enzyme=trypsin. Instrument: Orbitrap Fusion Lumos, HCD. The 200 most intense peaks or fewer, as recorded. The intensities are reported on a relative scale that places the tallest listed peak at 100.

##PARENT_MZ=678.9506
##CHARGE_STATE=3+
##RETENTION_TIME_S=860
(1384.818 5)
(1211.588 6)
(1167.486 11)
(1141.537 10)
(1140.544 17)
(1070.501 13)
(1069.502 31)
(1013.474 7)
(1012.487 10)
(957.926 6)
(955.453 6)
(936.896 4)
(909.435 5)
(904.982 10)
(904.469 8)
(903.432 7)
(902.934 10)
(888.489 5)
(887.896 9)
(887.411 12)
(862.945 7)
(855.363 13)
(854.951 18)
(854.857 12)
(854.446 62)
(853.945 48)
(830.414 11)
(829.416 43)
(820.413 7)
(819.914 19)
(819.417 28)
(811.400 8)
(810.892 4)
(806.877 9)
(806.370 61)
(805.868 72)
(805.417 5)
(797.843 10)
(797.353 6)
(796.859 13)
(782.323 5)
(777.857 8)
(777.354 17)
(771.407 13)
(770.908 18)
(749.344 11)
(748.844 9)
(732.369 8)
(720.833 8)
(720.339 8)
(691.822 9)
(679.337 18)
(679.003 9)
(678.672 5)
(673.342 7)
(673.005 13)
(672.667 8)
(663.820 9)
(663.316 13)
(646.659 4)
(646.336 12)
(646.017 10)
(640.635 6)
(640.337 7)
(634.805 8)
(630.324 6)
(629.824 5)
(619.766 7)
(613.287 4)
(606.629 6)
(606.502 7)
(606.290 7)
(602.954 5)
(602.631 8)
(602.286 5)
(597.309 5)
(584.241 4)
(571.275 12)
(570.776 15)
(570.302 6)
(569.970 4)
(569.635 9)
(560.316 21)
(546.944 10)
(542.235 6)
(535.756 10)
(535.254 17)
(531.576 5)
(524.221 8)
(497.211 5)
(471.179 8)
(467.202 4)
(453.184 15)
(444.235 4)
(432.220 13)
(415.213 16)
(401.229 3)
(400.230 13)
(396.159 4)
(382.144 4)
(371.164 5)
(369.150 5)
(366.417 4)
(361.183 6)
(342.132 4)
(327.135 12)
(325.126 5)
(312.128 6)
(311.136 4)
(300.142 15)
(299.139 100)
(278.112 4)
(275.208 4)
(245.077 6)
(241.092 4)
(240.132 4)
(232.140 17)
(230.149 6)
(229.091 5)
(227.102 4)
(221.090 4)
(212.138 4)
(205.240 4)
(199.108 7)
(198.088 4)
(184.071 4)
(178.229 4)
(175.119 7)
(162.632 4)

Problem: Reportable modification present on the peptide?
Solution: Yes, this peptide carries phosphorylation on S15.

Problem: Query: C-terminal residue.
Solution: Arginine, symbol R.

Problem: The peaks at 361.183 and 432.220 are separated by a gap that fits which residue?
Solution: The separation is 71.037, consistent with alanine (A) at residue mass 71.037.

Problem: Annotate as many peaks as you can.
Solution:
  175.119 y(1)
  221.090 int YG
  229.091 int GGGG
  232.140 y(2)
  278.112 int YGG
  299.139 a(2)
  300.142 a(2) 13C
  327.135 b(2)
  361.183 y(3)
  415.213 y(8)(2+)
  432.220 y(4)
  535.254 y(12)-H3PO4(2+)
  535.756 y(12)-H3PO4(2+) 13C
  560.316 y(5)
  570.776 y(13)-H3PO4(2+)
  571.275 y(13)-H3PO4(2+) 13C
  584.241 y(12)(2+)
  606.290 y(14)-H3PO4(2+)
  619.766 y(13)(2+)
  634.805 y(15)-H3PO4(2+)
  663.316 y(16)-H3PO4(2+)
  663.820 y(16)-H3PO4(2+) 13C
  691.822 y(17)-H3PO4(2+)
  720.339 y(18)-H3PO4(2+)
  732.369 y(7)
  748.844 y(19)-H3PO4(2+)
  749.344 y(19)-H3PO4(2+) 13C
  777.354 y(20)-H3PO4(2+)
  777.857 y(20)-H3PO4(2+) 13C
  797.843 y(19)(2+)
  805.868 y(21)-H3PO4(2+)
  806.370 y(21)-H3PO4(2+) 13C
  806.877 y(21)-H3PO4(2+) 13C2
  811.400 y(8)-H2O
  829.416 y(8)
  830.414 y(8) 13C
  854.857 y(21)(2+)
  855.363 y(21)(2+) 13C
  887.411 y(22)-H3PO4(2+)
  955.453 y(10)-H3PO4
  1012.487 y(11)-H3PO4
  1069.502 y(12)-H3PO4
  1070.501 y(12)-H3PO4 13C
  1140.544 y(13)-H3PO4
  1141.537 y(13)-H3PO4 13C
  1167.486 y(12)
  1211.588 y(14)-H3PO4

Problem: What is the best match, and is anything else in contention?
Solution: YYGGGGGGGAAGGGS[+79.9663]PGDKAEGR
ID confidence: very strong
Also possible: none close

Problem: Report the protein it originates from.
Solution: Brain-enriched guanylate kinase-associated protein (Begain, Q68EF6), residues 449 to 471.

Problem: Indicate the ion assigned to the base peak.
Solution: Assignment for m/z 299.139: a(2), i.e. the first 2 residues (YY), charge 1+, minus CO.

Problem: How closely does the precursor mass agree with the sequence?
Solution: Against the calculated m/z of 678.9482, the error is +3.5 ppm.

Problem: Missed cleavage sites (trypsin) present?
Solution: Yes, 1: after K19.